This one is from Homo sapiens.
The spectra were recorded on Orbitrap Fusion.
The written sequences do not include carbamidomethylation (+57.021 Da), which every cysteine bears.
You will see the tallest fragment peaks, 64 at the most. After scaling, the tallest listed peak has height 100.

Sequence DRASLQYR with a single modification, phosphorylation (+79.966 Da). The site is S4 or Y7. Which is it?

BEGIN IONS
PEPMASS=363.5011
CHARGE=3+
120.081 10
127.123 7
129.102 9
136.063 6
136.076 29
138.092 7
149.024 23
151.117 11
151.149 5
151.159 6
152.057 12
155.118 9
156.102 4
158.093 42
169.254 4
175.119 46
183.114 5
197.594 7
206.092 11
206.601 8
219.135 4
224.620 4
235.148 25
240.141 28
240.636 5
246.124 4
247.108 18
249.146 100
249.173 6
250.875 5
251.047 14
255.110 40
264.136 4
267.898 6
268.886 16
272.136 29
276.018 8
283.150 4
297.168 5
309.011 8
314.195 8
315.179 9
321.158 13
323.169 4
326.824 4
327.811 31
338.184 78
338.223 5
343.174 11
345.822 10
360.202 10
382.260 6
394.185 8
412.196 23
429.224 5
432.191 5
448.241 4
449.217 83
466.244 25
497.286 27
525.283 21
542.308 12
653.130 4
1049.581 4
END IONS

With the modification at S4, the peptide reads DRAS(+79.97)LQYR. The fragment evidence, y2 at 338.184 and y3 at 466.244, agrees with S4 but not with Y7.

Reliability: confident, 99%
Ions assigned:
Y immonium: 136.076
y1-NH3: 158.093
y1: 175.119
b4-H3PO4++: 206.601
b2-NH3: 255.110
b2: 272.136
a3: 315.179
y2-NH3: 321.158
y2: 338.184
b3: 343.174
y6-H3PO4++: 360.202
b4-H3PO4: 412.196
y3-NH3: 449.217
y3: 466.244
b5-H3PO4: 525.283